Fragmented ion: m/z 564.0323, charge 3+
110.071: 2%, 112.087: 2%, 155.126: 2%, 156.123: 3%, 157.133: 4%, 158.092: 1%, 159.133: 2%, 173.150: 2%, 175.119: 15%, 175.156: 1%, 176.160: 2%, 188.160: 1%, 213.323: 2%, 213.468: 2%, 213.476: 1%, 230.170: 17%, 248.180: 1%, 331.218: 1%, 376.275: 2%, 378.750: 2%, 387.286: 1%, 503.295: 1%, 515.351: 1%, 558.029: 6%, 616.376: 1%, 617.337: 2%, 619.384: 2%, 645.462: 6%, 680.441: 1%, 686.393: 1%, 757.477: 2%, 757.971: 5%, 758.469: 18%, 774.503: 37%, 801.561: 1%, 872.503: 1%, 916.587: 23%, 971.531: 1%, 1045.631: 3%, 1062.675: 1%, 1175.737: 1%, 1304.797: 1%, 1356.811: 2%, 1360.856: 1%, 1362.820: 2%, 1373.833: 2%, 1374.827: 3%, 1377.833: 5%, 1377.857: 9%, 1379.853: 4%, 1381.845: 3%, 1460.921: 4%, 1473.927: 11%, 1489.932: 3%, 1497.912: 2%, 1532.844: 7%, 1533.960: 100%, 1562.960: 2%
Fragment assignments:
112.087  imm. R-NH3
158.092  y1-NH3
175.119  y1
230.170  whole tag
331.218  b1
378.750  y4-H2O^2
515.351  y2-NH3
558.029  p-H2O^3
645.462  y3
680.441  y7^2
757.477  y4-NH3
774.503  y4
801.561  b3
872.503  y5-NH3
916.587  b4
1045.631  b5
Likeliest peptide: (+229.16)-TK(+229.16)LDELK(+229.16)R
Certainty: high
Competing matches: nothing close
Precursor error: -0.4 ppm; Bond coverage: 5 of 7

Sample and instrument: Source organism: Homo sapiens. Recorded for this sample: material: esophageal biopsy; multiplexed: Barrett's esophagus, paired adjacent normal and non-Barrett's control biopsies. Digestion protease: trypsin. MS used: Q Exactive HF-X. Fragment m/z values are singly charged equivalents where a charge could be assigned, and as recorded otherwise.